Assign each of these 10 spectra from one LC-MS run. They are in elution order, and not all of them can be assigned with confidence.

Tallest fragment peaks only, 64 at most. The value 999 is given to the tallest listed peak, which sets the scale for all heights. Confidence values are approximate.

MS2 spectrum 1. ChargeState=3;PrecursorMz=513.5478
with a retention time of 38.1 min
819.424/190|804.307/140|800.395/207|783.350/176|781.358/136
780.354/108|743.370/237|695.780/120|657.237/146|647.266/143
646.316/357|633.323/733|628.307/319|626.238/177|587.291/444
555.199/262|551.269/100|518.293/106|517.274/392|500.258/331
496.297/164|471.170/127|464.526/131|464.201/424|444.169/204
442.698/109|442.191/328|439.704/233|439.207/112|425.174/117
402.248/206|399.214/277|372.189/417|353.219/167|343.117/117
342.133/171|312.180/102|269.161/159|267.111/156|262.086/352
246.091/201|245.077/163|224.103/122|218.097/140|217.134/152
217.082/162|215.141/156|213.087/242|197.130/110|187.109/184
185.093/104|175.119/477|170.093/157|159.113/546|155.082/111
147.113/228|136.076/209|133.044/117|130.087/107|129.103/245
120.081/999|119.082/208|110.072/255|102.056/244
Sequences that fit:
1. FPDEEGEM[Oxidation]STSHR with an M+1 precursor - 99%
Mods: oxidation on M8
Chemical formula: C62H92N18O26S
Monoisotopic mass: 1536.6151 Da
Peak identities:
mz,ion
120.081,imm. F
175.119,y1
587.291,y5
500.258,y4
399.214,y3
110.072,imm. H
102.056,imm. E
342.133,PDE internal
217.134,a2
657.237,PDEEGE internal
647.266,y11^2+
804.307,b7
471.170,PDEE internal
695.780,y12^2+
312.180,y2

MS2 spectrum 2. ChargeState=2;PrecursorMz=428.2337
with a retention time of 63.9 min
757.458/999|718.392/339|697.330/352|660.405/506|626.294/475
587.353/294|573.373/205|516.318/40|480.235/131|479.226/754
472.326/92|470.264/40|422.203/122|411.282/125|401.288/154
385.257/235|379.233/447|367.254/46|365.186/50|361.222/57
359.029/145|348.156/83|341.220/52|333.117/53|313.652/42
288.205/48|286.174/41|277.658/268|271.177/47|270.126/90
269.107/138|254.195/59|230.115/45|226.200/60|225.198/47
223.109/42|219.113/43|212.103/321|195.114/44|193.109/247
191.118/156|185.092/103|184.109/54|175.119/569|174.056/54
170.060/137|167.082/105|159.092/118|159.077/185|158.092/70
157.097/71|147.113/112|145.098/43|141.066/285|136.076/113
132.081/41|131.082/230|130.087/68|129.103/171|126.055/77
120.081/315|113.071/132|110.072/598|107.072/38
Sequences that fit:
1. HMADLLR - 90%
Mods: none
Chemical formula: C36H62N12O10S
Monoisotopic mass: 854.4433 Da
Peak identities:
mz,ion
110.072,imm. H
175.119,y1
718.392,y6
587.353,y5
401.288,y3
269.107,b2
158.092,y1-NH3
288.205,y2
271.177,y2-NH3
516.318,y4

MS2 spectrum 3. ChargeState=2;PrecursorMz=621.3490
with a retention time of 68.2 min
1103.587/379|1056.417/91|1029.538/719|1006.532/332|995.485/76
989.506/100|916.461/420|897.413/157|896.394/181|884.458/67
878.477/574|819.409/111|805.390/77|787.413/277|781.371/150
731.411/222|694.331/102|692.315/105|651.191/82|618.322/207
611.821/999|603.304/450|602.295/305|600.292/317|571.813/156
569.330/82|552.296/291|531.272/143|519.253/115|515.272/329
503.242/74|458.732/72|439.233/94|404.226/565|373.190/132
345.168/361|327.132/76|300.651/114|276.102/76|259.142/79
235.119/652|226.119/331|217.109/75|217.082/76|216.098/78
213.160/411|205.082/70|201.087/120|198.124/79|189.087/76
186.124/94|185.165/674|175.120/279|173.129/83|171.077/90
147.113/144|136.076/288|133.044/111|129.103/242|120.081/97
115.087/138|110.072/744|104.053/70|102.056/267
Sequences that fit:
1. VIIEK[Carbamidomethyl]YYTR - 75%
2. other - 25%
Peak identities:
mz,ion
1029.538,y7
185.165,a2
916.461,y6
213.160,b2
515.272,y7^2+
602.295,y4
136.076,imm. Y
175.120,y1
787.413,y5
102.056,imm. E
571.813,y8^2+
439.233,y3
259.142,y2-NH3
458.732,y6^2+

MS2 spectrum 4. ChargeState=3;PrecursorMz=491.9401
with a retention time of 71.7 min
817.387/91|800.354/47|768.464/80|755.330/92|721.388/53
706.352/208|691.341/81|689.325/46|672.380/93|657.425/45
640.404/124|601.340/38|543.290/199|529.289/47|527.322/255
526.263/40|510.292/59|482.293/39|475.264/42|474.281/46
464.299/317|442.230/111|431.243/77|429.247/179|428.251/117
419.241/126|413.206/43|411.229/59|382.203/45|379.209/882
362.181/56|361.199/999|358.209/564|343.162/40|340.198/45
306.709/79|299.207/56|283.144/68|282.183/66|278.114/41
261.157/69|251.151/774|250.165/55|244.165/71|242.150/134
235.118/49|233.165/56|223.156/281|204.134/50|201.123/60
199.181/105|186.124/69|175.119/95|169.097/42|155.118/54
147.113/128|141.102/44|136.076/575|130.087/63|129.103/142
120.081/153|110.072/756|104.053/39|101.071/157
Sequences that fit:
1. LK[Carbamidomethyl]EVLQYNAPGGK - 65%
2. [Carbamidomethyl]-LKEVLQYNAPGGK - 10%
3. other - 25%
Peak identities (top candidate):
mz,ion
136.076,imm. Y
358.209,y4
527.322,b4
706.352,y7
543.290,y6
429.247,y5
101.071,imm. Q
129.103,y1-H2O
147.113,y1
640.404,b5
428.251,b3
817.387,y8-NH3
768.464,b6
261.157,y3
186.124,y2-H2O
282.183,b2-NH3
130.087,y1-NH3
510.292,b4-NH3
411.229,b3-NH3
299.207,b2
204.134,y2
689.325,y7-NH3
340.198,y4-H2O
141.102,b2-H2O^2+
526.263,y6-NH3

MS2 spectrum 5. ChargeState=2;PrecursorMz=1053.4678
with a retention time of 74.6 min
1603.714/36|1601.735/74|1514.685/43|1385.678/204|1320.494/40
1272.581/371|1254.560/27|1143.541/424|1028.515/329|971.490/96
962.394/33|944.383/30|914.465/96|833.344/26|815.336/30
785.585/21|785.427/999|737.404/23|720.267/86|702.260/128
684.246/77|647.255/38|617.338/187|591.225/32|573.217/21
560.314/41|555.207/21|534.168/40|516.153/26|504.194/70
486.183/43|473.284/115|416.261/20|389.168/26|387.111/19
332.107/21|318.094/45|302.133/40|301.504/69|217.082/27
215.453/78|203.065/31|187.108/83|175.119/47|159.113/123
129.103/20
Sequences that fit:
1. SVDSDSELEDGGEPAGSGQLR with an M+1 precursor - 99%
Mods: none
Chemical formula: C83H133N25O39
Monoisotopic mass: 2103.9192 Da
Peak identities:
mz,ion
785.427,y8
1143.541,y12
1272.581,y13
1028.515,y11
1385.678,y14
617.338,y6
702.260,b7-H2O
159.113,a2
473.284,y4
914.465,y9
971.490,y10
720.267,b7
187.108,b2
1601.735,y16
504.194,b5
175.119,y1
318.094,DSD internal
486.183,b5-H2O
560.314,y5
1320.494,b13
302.133,b3
962.394,b9
591.225,b6
203.065,DS internal
815.336,b8-H2O
944.383,b9-H2O
1254.560,y13-H2O
217.082,SE internal
833.344,b8
389.168,b4
573.217,b6-H2O
332.107,DSE internal
416.261,y3

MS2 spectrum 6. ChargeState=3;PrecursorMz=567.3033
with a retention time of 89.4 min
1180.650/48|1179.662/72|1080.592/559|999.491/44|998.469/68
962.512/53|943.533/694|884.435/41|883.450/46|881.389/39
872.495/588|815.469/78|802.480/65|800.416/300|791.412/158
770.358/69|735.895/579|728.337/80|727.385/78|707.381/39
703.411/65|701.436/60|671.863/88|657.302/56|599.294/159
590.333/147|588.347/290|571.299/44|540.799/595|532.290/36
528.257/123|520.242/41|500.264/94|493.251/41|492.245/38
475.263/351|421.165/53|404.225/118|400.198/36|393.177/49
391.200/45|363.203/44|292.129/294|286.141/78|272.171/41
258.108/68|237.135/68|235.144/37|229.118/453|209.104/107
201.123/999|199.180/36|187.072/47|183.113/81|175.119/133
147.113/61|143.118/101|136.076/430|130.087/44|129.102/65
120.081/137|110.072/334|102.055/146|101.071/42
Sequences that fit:
1. VEGAYVHAGNILATQR with an M+1 precursor - 99%
Mods: none
Chemical formula: C74H119N23O23
Monoisotopic mass: 1697.8849 Da
Peak identities:
mz,ion
201.123,a2
943.533,y9
540.799,y10^2+
872.495,y8
735.895,y14^2+
1080.592,y10
229.118,b2
136.076,imm. Y
475.263,y4
110.072,imm. H
800.416,y15^2+
292.129,GAY internal
588.347,y5
791.412,y15-H2O^2+
590.333,y11^2+
102.055,imm. E
175.119,y1
404.225,y3
209.104,HA internal
671.863,y12^2+
286.141,b3
727.385,y14-NH3^2+
815.469,y7
1179.662,y11
237.135,VH internal
258.108,EGA internal
998.469,b10
701.436,y6
187.072,EG internal
391.200,GAYV internal
101.071,imm. Q
520.242,b5
707.381,y13^2+
492.245,a5
532.290,y10-NH3^2+
400.198,YVH internal

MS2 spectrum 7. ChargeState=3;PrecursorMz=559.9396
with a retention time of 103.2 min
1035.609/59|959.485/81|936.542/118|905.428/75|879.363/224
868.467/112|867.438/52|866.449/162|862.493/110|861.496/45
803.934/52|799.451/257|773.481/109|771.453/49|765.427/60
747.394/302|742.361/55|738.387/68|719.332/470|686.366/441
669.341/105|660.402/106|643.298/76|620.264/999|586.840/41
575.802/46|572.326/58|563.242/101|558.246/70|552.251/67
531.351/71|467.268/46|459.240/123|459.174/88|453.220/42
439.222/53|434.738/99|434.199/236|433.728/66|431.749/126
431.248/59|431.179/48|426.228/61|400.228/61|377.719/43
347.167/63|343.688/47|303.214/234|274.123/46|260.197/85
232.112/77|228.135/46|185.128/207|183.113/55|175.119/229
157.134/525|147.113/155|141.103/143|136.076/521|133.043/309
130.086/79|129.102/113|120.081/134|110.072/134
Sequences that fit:
1. K[Carbamidomethyl]LC[Carbamidomethyl]LNIC[Carbamidomethyl]VGESGDR - 65%
2. [Carbamidomethyl]-KLC[Carbamidomethyl]LNIC[Carbamidomethyl]VGESGDR - 5%
3. other - 30%
Peak identities (top candidate):
mz,ion
620.264,y6
719.332,y7
686.366,b5
133.043,imm. C(cam)
799.451,b6
434.199,y4
175.119,y1
879.363,y8
141.103,b2-H2O^2+
459.240,b3
669.341,b5-NH3
563.242,y5
959.485,b7
347.167,y3
400.228,b6^2+
431.248,a3
572.326,b4
771.453,a6
431.179,y8-H2O^2+
343.688,b5^2+
228.135,LN internal
274.123,LC[Carbamidomethyl] internal

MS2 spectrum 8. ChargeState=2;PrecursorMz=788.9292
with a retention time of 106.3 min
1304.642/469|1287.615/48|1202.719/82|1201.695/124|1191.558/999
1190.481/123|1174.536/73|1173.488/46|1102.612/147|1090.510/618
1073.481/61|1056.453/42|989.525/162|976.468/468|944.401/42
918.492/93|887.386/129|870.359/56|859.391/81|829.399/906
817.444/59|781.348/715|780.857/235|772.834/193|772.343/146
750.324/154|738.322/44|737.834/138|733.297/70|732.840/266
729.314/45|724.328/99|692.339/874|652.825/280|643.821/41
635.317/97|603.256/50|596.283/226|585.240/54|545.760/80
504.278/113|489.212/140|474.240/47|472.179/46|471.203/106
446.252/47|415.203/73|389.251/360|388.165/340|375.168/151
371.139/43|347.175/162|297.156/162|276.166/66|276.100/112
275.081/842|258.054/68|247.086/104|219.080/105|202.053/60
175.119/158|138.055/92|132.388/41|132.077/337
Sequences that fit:
1. AM[Oxidation]GVVIATGVNTEIGK with an M+1 precursor - 80%
2. other - 20%
Peak identities:
mz,ion
989.525,y10
347.175,a4
375.168,b4
1102.612,y11
1201.695,y12
276.100,b3
219.080,b2
918.492,y9
817.444,y8
474.240,b5

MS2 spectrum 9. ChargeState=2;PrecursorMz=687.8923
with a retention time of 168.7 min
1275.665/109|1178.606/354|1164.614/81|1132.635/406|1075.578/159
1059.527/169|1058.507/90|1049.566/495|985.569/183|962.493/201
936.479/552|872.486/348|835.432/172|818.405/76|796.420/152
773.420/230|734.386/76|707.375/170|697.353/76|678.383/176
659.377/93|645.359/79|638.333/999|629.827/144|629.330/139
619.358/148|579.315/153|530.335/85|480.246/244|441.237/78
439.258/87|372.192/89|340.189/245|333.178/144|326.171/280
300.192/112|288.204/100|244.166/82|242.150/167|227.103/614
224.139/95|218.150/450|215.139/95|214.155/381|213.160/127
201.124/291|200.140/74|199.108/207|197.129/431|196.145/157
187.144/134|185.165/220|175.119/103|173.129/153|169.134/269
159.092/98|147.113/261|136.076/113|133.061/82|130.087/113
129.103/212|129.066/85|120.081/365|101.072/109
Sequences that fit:
1. QIFIVQDLEIR with an M+1 precursor - 99%
Mods: none
Chemical formula: C63H104N16O18
Monoisotopic mass: 1372.7715 Da
Peak identities:
mz,ion
1132.635,y9
214.155,a2
120.081,imm. F
872.486,y7
773.420,y6
985.569,y8
678.383,precursor-H2O^2+
242.150,b2
101.072,a1
175.119,y1
288.204,y2
224.139,b2-H2O
372.192,b3-NH3
530.335,y4
645.359,y5

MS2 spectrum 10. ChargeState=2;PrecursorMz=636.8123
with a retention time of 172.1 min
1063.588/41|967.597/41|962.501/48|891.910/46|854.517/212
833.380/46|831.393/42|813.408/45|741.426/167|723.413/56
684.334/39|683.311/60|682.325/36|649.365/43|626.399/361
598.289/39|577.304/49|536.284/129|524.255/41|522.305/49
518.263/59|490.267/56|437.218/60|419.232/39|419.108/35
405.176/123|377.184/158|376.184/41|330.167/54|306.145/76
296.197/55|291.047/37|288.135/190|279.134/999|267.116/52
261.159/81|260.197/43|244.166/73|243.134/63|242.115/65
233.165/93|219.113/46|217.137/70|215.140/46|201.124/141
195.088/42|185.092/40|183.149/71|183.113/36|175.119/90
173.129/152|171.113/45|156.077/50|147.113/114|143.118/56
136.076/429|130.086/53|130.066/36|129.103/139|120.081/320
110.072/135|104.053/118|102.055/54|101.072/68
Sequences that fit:
1. LSLEFPSGYPY - 50%
2. other - 50%
Peak identities:
mz,ion
279.134,y2
136.076,imm. Y
120.081,imm. F
173.129,a2
201.124,b2
405.176,PSGY internal
242.115,PSG internal
683.311,y6
296.197,b3-H2O
330.167,SLE internal
102.055,imm. E
813.408,b8-H2O
183.113,b2-H2O

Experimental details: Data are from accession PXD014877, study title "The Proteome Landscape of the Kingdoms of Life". Automated in-StageTip (PreOmics iST) lysis, reduction and alkylation at 95 °C, trypsin/LysC digestion; eukaryotic peptides fractionated into 8 high-pH reversed-phase fractions; nanoLC on uPAC micropillar columns, label-free DDA on Q Exactive HF-X. Sample details: organism: Gallus gallus; fraction: high-pH fraction 7. Digestion enzyme: trypsin. Fragmentation mode: HCD.